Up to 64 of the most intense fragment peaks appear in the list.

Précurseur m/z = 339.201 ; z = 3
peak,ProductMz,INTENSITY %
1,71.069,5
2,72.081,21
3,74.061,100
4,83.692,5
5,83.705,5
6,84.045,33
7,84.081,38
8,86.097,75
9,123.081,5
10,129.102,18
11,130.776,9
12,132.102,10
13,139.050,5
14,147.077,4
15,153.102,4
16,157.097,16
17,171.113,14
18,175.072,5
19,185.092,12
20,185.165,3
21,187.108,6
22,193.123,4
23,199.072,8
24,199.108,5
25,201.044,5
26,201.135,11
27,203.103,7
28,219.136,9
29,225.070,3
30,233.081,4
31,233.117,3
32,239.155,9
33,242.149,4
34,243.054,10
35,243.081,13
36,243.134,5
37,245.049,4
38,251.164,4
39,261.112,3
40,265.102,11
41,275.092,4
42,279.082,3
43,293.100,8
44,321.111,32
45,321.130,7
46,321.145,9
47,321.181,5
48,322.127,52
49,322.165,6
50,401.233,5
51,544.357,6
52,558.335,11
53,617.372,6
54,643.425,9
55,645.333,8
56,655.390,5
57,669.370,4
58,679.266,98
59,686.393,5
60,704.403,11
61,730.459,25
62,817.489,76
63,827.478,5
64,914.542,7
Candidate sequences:
1) TPSSVRKQL - 0.99
Modified residues: none | Elemental formula: C43H78N14O14 | Intensity explained: 47% | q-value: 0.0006 | Protein: Ankyrin repeat and KH domain-containing protein 1 (ANKHD1, Q8IWZ3) | Organism: Homo sapiens
Fragment annotation:
132.102 y1
544.357 y4
643.425 y5
730.459 y6
817.489 y7
914.542 y8
199.108 b2
242.149 y2-H2O
243.134 y2-NH3
74.061 a1
171.113 a2
655.390 int. PSSVRK
72.081 Imm-V
84.045 Imm-Q-NH3
84.081 Imm-K-NH3
86.097 Imm-L/I

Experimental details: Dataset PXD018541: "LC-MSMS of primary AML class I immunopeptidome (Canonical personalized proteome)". Organism: Homo sapiens. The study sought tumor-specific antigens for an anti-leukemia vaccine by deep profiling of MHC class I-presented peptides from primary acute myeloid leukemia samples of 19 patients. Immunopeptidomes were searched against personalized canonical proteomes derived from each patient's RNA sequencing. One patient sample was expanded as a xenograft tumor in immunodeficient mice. The sample: material: leukemic blasts; clinical group: acute myeloid leukemia; extract: MHC class I peptides. The analysis was done without digesting the sample with a protease. MS instrument: Q Exactive HF.